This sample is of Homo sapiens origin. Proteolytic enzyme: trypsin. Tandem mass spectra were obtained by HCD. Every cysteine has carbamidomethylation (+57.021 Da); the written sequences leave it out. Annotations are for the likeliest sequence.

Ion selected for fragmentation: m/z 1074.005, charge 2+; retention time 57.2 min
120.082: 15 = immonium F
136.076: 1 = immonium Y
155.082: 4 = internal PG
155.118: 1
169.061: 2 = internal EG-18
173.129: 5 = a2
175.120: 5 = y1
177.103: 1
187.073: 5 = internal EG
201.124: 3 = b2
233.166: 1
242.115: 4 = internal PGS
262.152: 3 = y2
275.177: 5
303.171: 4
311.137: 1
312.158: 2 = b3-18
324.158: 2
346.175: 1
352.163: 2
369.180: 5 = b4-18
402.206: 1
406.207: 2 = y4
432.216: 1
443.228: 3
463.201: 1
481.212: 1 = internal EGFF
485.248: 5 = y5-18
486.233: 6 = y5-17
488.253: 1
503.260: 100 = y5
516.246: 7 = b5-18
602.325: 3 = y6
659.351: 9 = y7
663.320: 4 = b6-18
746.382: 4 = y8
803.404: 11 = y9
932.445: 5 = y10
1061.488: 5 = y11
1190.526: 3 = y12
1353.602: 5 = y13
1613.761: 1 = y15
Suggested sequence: SLEGFFIYEEEGSGVPGSSR
Conf.: 99%
Other contenders: none
Molecular formula: C95H139N23O34; Calculated monoisotopic mass: 2145.9855 Da; Species: Homo sapiens; Order taken from the database: S1-L2, E3-F5, F6-I7, G17-S18